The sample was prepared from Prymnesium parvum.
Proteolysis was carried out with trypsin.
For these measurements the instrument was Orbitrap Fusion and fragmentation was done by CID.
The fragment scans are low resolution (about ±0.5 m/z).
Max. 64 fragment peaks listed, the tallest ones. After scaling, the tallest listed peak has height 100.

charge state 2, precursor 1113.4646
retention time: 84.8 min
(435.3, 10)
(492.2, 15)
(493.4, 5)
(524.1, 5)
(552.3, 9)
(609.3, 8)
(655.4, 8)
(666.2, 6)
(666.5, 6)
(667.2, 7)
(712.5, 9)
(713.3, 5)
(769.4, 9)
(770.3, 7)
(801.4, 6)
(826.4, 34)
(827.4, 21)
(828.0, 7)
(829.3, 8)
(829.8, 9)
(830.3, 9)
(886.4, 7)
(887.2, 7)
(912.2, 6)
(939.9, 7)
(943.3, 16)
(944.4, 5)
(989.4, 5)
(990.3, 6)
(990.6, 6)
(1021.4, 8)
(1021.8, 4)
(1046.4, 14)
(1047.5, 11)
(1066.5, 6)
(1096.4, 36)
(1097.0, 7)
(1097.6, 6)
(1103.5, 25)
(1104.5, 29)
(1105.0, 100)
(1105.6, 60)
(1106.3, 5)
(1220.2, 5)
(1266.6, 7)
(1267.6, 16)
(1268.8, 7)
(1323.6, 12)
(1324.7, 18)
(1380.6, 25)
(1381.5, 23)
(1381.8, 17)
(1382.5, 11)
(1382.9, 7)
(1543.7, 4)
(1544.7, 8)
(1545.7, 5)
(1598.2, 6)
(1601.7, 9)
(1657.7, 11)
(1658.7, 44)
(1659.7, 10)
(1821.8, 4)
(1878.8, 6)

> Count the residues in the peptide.
Number of residues: 22.

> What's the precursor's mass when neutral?
2224.915 Da, found by subtracting 1.00728 from the m/z and multiplying the difference by 2.

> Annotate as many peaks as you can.
435.3 (y3), 492.2 (y4), 493.4 (y4 M+1), 552.3 (b5-NH3), 609.3 (b6-NH3), 655.4 (y5), 666.2 (b7-NH3), 712.5 (y6), 769.4 (y7), 826.4 (y8), 827.4 (y8 M+1), 829.8 (y17^2), 886.4 (b9-NH3), 943.3 (b10-NH3), 944.4 (b10-NH3 M+1), 989.4 (y9), 1021.4 (y20^2), 1046.4 (y10), 1047.5 (y10 M+1), 1103.5 (y11), 1104.5 (precursor-H2O^2), 1266.6 (y12), 1323.6 (y13), 1380.6 (y14), 1381.5 (y14 M+1), 1657.7 (y17)

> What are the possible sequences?
QGYGYGGYGGYGGYGGGYGPYR
Confidence in the match: 99%
Alternatives: n/a

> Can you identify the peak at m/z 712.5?
m/z: 712.5 | Ion: y6 | Description: the last 6 residues (GYGPYR), charge 1+

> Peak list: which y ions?
y3, y4, y5, y6, y7, y8, y9, y10, y11, y12, y13, y14, y17 and y20.

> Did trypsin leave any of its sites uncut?
No.